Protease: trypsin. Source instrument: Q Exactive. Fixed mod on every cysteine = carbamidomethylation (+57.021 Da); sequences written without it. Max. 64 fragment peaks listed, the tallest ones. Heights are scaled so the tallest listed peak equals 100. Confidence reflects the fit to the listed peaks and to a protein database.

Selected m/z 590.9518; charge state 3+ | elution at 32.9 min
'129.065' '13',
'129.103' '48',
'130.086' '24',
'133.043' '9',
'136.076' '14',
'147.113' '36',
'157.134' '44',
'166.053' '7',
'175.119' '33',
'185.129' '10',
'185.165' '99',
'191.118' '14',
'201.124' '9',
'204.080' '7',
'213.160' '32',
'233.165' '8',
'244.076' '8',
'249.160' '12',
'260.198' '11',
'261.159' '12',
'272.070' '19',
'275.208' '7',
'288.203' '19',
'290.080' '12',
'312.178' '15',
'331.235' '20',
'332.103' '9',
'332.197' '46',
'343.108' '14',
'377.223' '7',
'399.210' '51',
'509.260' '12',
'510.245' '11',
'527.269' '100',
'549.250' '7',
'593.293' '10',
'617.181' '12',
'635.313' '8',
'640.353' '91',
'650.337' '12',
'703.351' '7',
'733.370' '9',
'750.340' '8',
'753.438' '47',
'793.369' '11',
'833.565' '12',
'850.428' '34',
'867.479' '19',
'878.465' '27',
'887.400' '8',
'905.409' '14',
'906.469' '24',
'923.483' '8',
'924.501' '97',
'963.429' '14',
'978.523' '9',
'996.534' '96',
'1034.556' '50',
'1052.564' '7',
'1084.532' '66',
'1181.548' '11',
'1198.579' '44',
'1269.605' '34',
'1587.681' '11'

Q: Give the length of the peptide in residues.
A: 15 amino acid residues.

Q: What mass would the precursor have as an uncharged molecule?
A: M = (m/z − 1.00728) × 3 = 1769.834 Da.

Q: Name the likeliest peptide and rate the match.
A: LVECANCGNLIQSHR
Estimated confidence: 99%
Alternatives: n/a

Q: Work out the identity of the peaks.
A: [(133.043, "imm C(cam)"), (175.119, "y1"), (185.165, "a2"), (213.160, "b2"), (272.070, "EC-18 internal"), (290.080, "EC internal"), (312.178, "y2"), (332.103, "NCG internal"), (377.223, "y6^2"), (399.210, "y3"), (509.260, "y4-18"), (510.245, "y4-17"), (527.269, "y4"), (635.313, "y11^2"), (640.353, "y5"), (753.438, "y6"), (867.479, "y7"), (924.501, "y8"), (1084.532, "y9"), (1181.548, "y10-17"), (1198.579, "y10"), (1269.605, "y11")]